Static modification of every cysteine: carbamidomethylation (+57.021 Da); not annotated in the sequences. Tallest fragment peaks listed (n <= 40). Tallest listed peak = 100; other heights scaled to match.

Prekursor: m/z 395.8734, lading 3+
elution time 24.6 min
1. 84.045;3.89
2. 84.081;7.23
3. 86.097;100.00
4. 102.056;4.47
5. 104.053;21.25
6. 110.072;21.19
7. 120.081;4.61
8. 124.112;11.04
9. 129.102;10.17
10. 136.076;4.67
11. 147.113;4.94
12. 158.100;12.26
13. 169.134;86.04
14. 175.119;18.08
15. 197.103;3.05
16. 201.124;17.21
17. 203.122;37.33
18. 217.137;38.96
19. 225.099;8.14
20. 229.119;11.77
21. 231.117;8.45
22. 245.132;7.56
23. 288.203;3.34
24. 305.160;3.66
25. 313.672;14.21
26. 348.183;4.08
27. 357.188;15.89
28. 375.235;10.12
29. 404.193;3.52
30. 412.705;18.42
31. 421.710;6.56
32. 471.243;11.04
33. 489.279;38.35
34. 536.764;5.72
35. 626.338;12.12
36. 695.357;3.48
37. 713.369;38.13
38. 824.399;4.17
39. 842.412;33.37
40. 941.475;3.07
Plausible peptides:
1. LMVESHNSLR | 99%
Modifications: none; Calculated mass: 1184.5972 Da; Matched intensity: 78%; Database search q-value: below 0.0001; Taxon: Dicentrarchus labrax; Neutral mass: 1184.598 Da
Interpreted peaks: {"86.097": "imm L/I", "217.137": "a2", "489.279": "y4", "713.369": "y6", "203.122": "internal-MV-CO", "842.412": "y7", "104.053": "imm M", "110.072": "imm H", "412.705": "y7-H2O^2", "175.119": "y1", "201.124": "internal-SL", "357.188": "y6^2", "313.672": "y5^2", "626.338": "y5", "229.119": "internal-VE", "471.243": "y8^2", "375.235": "y3", "231.117": "internal-MV", "225.099": "internal-SH", "245.132": "b2", "421.710": "y7^2", "536.764": "y9^2", "102.056": "imm E", "824.399": "y7-H2O", "348.183": "y6-H2O^2", "84.045": "imm E-H2O", "305.160": "y5-NH3^2", "695.357": "y6-H2O", "288.203": "y2", "941.475": "y8", "197.103": "internal-SH-CO"}

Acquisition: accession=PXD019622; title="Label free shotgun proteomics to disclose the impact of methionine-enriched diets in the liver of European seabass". Sample from Dicentrarchus labrax. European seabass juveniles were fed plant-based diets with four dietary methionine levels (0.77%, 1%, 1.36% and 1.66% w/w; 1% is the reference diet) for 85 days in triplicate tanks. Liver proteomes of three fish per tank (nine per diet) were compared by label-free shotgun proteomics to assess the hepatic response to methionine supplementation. The sample: material: liver; time: 85 days of feeding. The peptides result from digestion with trypsin. The instrument in this experiment was Q Exactive.